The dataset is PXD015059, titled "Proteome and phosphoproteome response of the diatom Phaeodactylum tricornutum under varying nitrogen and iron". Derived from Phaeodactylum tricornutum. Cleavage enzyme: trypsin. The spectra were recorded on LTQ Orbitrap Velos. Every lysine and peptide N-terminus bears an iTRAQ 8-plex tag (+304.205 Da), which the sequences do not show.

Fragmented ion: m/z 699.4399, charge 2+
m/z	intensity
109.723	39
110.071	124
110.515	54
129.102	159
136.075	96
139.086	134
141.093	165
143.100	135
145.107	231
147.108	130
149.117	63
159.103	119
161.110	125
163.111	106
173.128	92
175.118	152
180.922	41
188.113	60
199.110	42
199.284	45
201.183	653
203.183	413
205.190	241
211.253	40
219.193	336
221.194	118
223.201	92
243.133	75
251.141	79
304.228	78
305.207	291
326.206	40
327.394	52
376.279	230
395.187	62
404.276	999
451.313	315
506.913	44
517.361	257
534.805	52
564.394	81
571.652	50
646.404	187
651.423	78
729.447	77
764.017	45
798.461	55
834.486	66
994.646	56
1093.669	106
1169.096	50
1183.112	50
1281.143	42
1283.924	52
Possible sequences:
1. VLETSLK (0.98)
Modified residues: only the fixed ones
Formula: C49[13C]14H112N14[15N]2O18
Precursor error: -7.0 ppm
Backbone bonds with an ion: 6 of 6
From protein: Uncharacterized protein (PHATRDRAFT_50236, B7GDE6)
Precursor neutral mass: 1396.865 Da
Order not shown by the fragments: none
Labelled peaks: 404.276 = b1, 451.313 = y1, 305.207 = cleaved tag, 517.361 = b2, 376.279 = a1, 646.404 = b3, 564.394 = y2, 651.423 = y3, 729.447 = b4-H2O, 834.486 = b5